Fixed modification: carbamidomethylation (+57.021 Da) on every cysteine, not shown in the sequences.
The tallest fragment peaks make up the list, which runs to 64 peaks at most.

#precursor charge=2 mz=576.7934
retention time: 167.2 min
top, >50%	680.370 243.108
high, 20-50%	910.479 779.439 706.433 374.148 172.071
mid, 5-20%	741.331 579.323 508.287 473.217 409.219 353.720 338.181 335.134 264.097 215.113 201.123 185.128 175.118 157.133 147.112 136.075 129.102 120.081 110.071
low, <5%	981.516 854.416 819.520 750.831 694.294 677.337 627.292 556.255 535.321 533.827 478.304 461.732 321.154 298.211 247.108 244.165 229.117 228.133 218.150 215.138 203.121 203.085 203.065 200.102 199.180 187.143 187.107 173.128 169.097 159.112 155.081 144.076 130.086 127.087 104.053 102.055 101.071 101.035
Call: (carb)-GAAMVTAVAYR
Probability: 99%
Other possibilities: -
Mods: carbamylation on the N-terminus
Theoretical neutral mass: 1151.5757 Da
Intensity explained: 66%
Precursor neutral mass: 1151.572 Da
Annotated peaks:
| m/z | ion |
|---|---|
| 175.118 | y1+ |
| 338.181 | y2+ |
| 409.219 | y3+ |
| 508.287 | y4+ |
| 579.323 | y5+ |
| 680.370 | y6+ |
| 779.439 | y7+ |
| 910.479 | y8+ |
| 981.516 | y9+ |
| 101.035 | b1+ |
| 172.071 | b2+ |
| 243.108 | b3+ |
| 374.148 | b4+ |
| 473.217 | b5+ |
| 321.154 | y2-NH3+ |
| 556.255 | b6-H2O+ |
| 627.292 | b7-H2O+ |
| 144.076 | a2+ |
| 215.113 | a3+ |
| 173.128 | int. VT-CO |
| 201.123 | int. VT |
| 203.085 | int. AM |
| 104.053 | imm M |
| 136.075 | imm Y |

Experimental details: The origin of the sample is Homo sapiens. Proteolytic enzyme: trypsin. Tandem mass spectra were obtained by HCD.